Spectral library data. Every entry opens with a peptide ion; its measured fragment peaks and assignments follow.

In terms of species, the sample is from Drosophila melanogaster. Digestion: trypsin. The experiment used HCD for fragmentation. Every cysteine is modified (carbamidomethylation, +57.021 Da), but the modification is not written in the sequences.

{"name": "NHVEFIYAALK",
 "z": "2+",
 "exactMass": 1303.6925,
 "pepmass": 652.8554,
 "Mz": [110.072, 120.082, 129.103, 130.087, 136.076, 143.119, 147.113, 157.134, 166.062, 169.098, 171.114, 175.120, 197.129, 201.124, 207.089, 213.161, 215.140, 224.115, 235.084, 237.136, 242.187, 243.135, 252.110, 260.198, 288.120, 301.131, 303.396, 331.235, 334.152, 351.179, 376.186, 402.272, 452.224, 480.222, 489.272, 565.337, 572.346, 588.336, 595.835, 610.265, 624.306, 627.285, 629.365, 635.831, 644.344, 660.390, 672.301, 678.422, 687.403, 695.345, 728.434, 740.376, 825.493, 896.501, 898.542, 903.442, 954.533, 957.449, 961.517, 974.480, 1045.512, 1053.602, 1061.604, 1121.547],
 "y": [34, 15, 53, 20, 42, 6, 37, 7, 5, 5, 5, 11, 6, 6, 6, 5, 17, 12, 71, 7, 6, 9, 100, 21, 7, 5, 20, 17, 8, 29, 7, 14, 5, 8, 6, 17, 5, 5, 7, 6, 5, 9, 16, 6, 6, 5, 5, 6, 5, 7, 15, 23, 12, 9, 8, 14, 41, 7, 6, 9, 14, 40, 5, 5],
 "label": ["imm H", "imm F", "y1-H2O", "y1-NH3", "imm Y", "", "y1", "", "", "", "", "", "", "", "", "", "", "a2", "b2-NH3", "int(HV)", "y2-H2O", "", "b2", "y2", "", "", "", "y3", "b3-NH3", "b3", "int(VEF)", "y4", "b7++", "b4", "int(VEFI)", "y5", "", "", "y10++", "b5-NH3", "", "b5", "", "", "precursor-NH3++", "", "", "y6", "", "", "", "b6", "y7", "", "", "b7", "y8", "b8-NH3", "", "b8", "b9", "y9", "", ""]}
Estimated confidence: secure, 99%

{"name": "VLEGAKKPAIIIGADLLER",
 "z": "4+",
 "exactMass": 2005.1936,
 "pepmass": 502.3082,
 "Mz": [110.072, 120.081, 129.066, 129.103, 136.076, 147.113, 159.092, 166.062, 171.113, 175.120, 185.166, 199.181, 201.125, 209.127, 213.161, 215.140, 219.150, 226.119, 227.176, 229.119, 242.151, 243.135, 257.141, 257.162, 268.109, 275.173, 285.137, 286.153, 288.204, 303.405, 304.163, 342.205, 357.178, 384.204, 395.265, 417.215, 417.247, 429.723, 470.263, 530.332, 537.379, 576.300, 608.416, 622.312, 624.304, 625.306, 645.360, 665.438, 666.437, 676.406, 721.382, 724.372, 726.384, 738.947, 755.406, 773.419, 779.517, 791.439, 795.474, 890.554, 908.560, 1021.648, 1022.651, 1120.707],
 "y": [12, 26, 6, 22, 10, 11, 9, 8, 6, 57, 72, 14, 19, 6, 43, 9, 5, 6, 8, 6, 6, 14, 7, 6, 8, 9, 22, 5, 15, 31, 50, 7, 9, 9, 6, 6, 100, 10, 7, 34, 8, 8, 6, 16, 7, 9, 28, 16, 18, 8, 36, 6, 9, 7, 7, 20, 15, 5, 11, 5, 15, 6, 7, 7],
 "label": ["", "", "int(GA)", "", "", "", "", "", "int(IG)", "y1", "a2", "int(II-CO)", "int(DL-CO)", "y3++", "b2", "int(LE-CO)", "", "", "int(II)", "int(DL)", "int(IGA)", "int(LE)", "", "int(GAK)", "", "b8+++", "", "y2-H2O", "", "", "y2", "b3", "int(IGAD)", "", "int(PAII)", "", "y3", "", "b5", "y4", "", "", "", "", "", "", "y5", "", "", "", "", "", "", "b15++", "y7-H2O", "y7", "", "", "", "", "", "", "", "b11"]}
Estimated confidence: secure, 99%

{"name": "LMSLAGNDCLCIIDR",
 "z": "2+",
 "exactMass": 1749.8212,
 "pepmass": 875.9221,
 "Mz": [110.072, 114.254, 114.781, 120.082, 129.103, 130.087, 130.365, 136.076, 143.119, 147.114, 151.099, 157.134, 169.129, 169.135, 173.129, 175.120, 197.056, 197.129, 201.124, 210.038, 210.049, 210.055, 217.138, 219.080, 226.119, 245.132, 254.152, 268.168, 272.161, 290.147, 298.177, 303.387, 303.410, 311.174, 314.154, 332.165, 399.245, 403.203, 403.232, 427.238, 441.712, 481.128, 516.318, 589.702, 622.329, 649.329, 676.348, 683.750, 789.431, 898.472, 949.462, 1064.490, 1178.527, 1235.556, 1284.626, 1306.595, 1385.664, 1484.722, 1493.287, 1506.710],
 "y": [7, 4, 4, 9, 10, 5, 4, 8, 4, 7, 4, 4, 3, 31, 13, 24, 5, 10, 13, 100, 6, 4, 25, 5, 5, 17, 6, 6, 5, 12, 4, 14, 14, 4, 21, 20, 4, 8, 12, 7, 4, 4, 10, 4, 4, 4, 12, 4, 13, 5, 23, 15, 10, 52, 12, 42, 16, 7, 5, 13],
 "label": ["", "", "", "", "", "", "", "", "", "", "", "", "", "", "int(SL-CO)", "y1", "", "", "int(SL)", "", "", "", "a2", "int(MS)", "", "b2", "int(SLA-H2O)", "", "int(SLA)", "y2", "", "", "", "", "b3-H2O", "b3", "", "int(MSLA)", "y3", "b4-H2O", "", "", "y4", "", "", "", "y5", "", "y6", "", "y7", "y8", "y9", "y10", "", "y11", "", "", "", "y13"]}
Estimated confidence: secure, 99%

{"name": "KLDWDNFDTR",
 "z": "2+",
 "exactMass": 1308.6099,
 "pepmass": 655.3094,
 "Mz": [101.072, 101.108, 110.072, 120.081, 129.103, 130.087, 136.076, 145.098, 147.113, 155.082, 159.092, 159.113, 173.093, 175.120, 181.098, 187.108, 187.145, 189.124, 197.166, 199.109, 199.181, 209.093, 210.026, 221.129, 224.177, 227.176, 242.187, 249.125, 252.135, 258.146, 276.168, 285.040, 297.127, 303.395, 339.204, 341.147, 341.183, 357.214, 359.193, 363.168, 374.172, 381.178, 426.120, 448.257, 450.163, 467.190, 476.251, 520.279, 538.264, 539.205, 638.274, 652.307, 658.321, 683.343, 767.335, 780.357, 797.387, 910.469, 953.413, 1011.521, 1034.463, 1068.442, 1082.559, 1181.527],
 "y": [6, 6, 9, 23, 88, 6, 6, 22, 12, 9, 7, 8, 14, 12, 11, 15, 10, 7, 12, 11, 6, 16, 12, 10, 6, 7, 9, 10, 8, 13, 100, 8, 13, 17, 6, 9, 12, 11, 7, 35, 14, 22, 13, 8, 6, 8, 8, 58, 7, 20, 23, 25, 7, 15, 17, 7, 38, 20, 36, 9, 19, 60, 10, 33],
 "label": ["", "a1", "", "imm F", "", "", "", "", "", "", "imm W", "", "", "y1", "", "", "", "", "", "", "", "", "", "", "b2-H2O", "", "b2", "", "", "", "y2", "", "", "", "b3-H2O", "", "", "b3", "", "", "y3-NH3", "", "", "", "", "", "", "", "y4", "", "", "y5", "b5", "", "y6", "", "", "", "y7", "", "b8", "y8", "", "y9"]}
Estimated confidence: probable, 90%

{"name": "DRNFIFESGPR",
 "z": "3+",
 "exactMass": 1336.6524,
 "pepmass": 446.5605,
 "Mz": [102.056, 110.072, 113.035, 120.082, 129.066, 129.103, 130.066, 130.087, 132.081, 136.076, 143.119, 147.113, 155.082, 158.093, 159.092, 171.077, 171.114, 172.073, 175.120, 181.062, 187.108, 188.104, 199.072, 210.467, 210.479, 212.141, 215.140, 216.099, 243.135, 244.166, 249.125, 255.146, 260.197, 272.173, 277.120, 303.400, 304.163, 312.168, 329.195, 358.210, 386.180, 399.199, 416.227, 471.294, 490.242, 505.254, 527.261, 533.249, 537.280, 545.271, 618.339, 645.303, 646.333, 650.367, 656.319, 674.330, 676.323, 692.340, 706.388, 765.408, 773.339, 779.407, 790.367, 793.404],
 "y": [11, 5, 4, 100, 14, 14, 8, 5, 6, 7, 12, 12, 4, 7, 25, 8, 12, 5, 33, 7, 5, 5, 10, 40, 6, 4, 10, 20, 14, 10, 10, 12, 9, 6, 9, 12, 20, 8, 14, 12, 27, 5, 65, 7, 35, 33, 10, 90, 7, 45, 27, 4, 41, 19, 7, 6, 68, 75, 6, 7, 12, 6, 9, 9],
 "label": ["imm E", "", "", "imm F", "", "", "", "", "", "", "", "", "int(GP)", "y1-NH3", "", "", "", "", "y1", "", "", "", "", "", "", "", "", "", "", "", "int(FE-CO)", "y2-NH3", "", "y2", "int(FE)", "", "", "y3-NH3", "y3", "", "b3", "y4-NH3", "y4", "", "", "a4", "y5-H2O", "b4", "", "y5", "a5", "", "b5", "", "", "y6-H2O", "", "y6", "", "a6", "", "", "", "b6"]}
Estimated confidence: secure, 99%